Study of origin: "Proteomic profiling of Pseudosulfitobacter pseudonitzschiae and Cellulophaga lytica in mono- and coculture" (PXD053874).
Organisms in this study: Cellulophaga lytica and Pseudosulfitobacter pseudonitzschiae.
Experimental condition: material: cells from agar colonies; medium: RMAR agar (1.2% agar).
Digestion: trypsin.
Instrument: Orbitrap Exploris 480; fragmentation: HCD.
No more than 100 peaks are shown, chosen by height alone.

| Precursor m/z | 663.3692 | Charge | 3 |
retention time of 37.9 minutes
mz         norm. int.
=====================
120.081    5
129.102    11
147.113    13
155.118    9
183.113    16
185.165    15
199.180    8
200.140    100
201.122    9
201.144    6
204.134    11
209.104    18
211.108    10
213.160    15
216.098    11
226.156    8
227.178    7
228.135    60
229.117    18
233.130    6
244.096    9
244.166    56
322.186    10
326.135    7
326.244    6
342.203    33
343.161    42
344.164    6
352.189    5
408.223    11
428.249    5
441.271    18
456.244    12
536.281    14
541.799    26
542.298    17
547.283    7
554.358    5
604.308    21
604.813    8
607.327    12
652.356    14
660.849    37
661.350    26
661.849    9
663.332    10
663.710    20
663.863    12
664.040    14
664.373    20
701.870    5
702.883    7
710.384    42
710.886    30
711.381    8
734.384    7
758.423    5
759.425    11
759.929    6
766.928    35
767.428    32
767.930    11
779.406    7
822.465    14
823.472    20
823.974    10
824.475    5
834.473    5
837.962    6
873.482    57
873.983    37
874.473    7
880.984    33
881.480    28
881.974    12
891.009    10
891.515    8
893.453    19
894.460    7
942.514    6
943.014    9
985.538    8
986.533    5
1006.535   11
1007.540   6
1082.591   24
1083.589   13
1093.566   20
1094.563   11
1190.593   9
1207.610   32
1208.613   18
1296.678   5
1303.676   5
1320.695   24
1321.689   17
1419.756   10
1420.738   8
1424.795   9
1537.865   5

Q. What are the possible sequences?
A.
* NLDIIVLNSLNDKGAGFGK	high

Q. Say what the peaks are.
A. 200.140 = a2, 228.135 = b2, 343.161 = b3, 710.384 = y14(2+), 660.849 = y13(2+), 766.928 = y15(2+), 342.203 = int. LDI, 880.984 = y17(2+), 1207.610 = y12, 767.428 = y15(2+) 13C, 710.886 = y14(2+) 13C, 881.480 = y17(2+) 13C, 661.350 = y13(2+) 13C, 1320.695 = y13, 604.308 = y12(2+), 823.472 = y16(2+), 1093.566 = y11, 893.453 = y9, 1208.613 = y12 13C, 229.117 = int. LD, 441.271 = int. DIIV, 1321.689 = y13 13C, 183.113 = int. SL-H2O, 213.160 = int. IV, 185.165 = int. IV-CO, 536.281 = y6, 147.113 = y1, 881.974 = y17(2+) 13C2, 456.244 = b4, 129.102 = y1-H2O, 767.930 = y15(2+) 13C2, 1006.535 = y10, 204.134 = y2, 1094.563 = y11 13C, 408.223 = y4, 1419.756 = y14, 211.108 = b2-NH3, 823.974 = y16(2+) 13C, 201.122 = int. SL, 1190.593 = y12-NH3, 661.849 = y13(2+) 13C2, 604.813 = y12(2+) 13C, 711.381 = y14(2+) 13C2, 199.180 = int. II-CO, 547.283 = y11(2+), 326.135 = b3-NH3, 894.460 = y9 13C, 779.406 = y8, 227.178 = int. II, 344.164 = b3 13C, 326.244 = int. IIV, 1007.540 = y10 13C, 201.144 = a2 13C, 1303.676 = y13-NH3, 120.081 = imm F, 824.475 = y16(2+) 13C2, 428.249 = a4, 701.870 = y14-NH3(2+), 758.423 = y15-NH3(2+)

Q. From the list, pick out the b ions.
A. b2, b3 and b4.

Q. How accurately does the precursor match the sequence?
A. From the calculated m/z, 663.3652, an error of +6.0 ppm follows.

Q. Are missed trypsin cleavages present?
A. n = 1; after K13.

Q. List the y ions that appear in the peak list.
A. y1, y2, y4, y6, y8, y9, y10, y11, y12, y13, y14, y15, y16 and y17.